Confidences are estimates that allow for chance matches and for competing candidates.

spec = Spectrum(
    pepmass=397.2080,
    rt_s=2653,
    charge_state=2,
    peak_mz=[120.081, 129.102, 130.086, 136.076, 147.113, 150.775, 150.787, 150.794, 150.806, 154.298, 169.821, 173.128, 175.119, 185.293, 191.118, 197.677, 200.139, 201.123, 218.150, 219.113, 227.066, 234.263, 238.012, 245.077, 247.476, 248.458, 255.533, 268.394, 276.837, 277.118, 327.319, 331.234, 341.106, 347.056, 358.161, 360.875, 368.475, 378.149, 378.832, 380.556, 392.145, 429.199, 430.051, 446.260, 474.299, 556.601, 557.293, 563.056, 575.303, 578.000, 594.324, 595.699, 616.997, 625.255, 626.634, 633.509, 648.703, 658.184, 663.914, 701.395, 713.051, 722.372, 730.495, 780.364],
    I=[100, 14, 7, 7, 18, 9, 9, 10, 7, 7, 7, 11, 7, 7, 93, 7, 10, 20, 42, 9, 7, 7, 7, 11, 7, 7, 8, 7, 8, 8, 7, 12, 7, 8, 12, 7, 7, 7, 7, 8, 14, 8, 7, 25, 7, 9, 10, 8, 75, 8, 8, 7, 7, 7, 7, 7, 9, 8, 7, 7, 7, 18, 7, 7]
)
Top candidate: AFEDIAK
ID confidence: 0.99
Mods: none
Calculated monoisotopic mass: 792.4018 Da
Precursor mass error: -0.4 ppm
Backbone bonds with an ion: 6 of 6
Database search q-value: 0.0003
From protein: UTP--glucose-1-phosphate uridylyltransferase (CHLRE_04g229700v5, A8ITF3)
Position in protein: 277-283
Peak annotations:
120.081	imm F
129.102	y_1-H2O
130.086	y_1-NH3
147.113	y_1
191.118	a_2
200.139	y_2-H2O
201.123	y_2-NH3
218.150	y_2
219.113	b_2
227.066	int. ED-H2O
245.077	int. ED
277.118	int. FE
331.234	y_3
358.161	int. EDI
392.145	int. FED
429.199	int. EDIA
446.260	y_4
557.293	y_5-H2O
575.303	y_5
722.372	y_6

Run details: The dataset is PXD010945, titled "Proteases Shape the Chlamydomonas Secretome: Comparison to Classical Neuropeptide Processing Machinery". Biological source: Chlamydomonas reinhardtii. Soluble mating secretome separated by SDS-PAGE, gel slices in-gel digested with trypsin; nanoUPLC C18 reversed-phase, 3-35% acetonitrile gradient, Orbitrap Fusion DDA; Mascot search. enzyme=trypsin. The spectra were recorded on Orbitrap Fusion.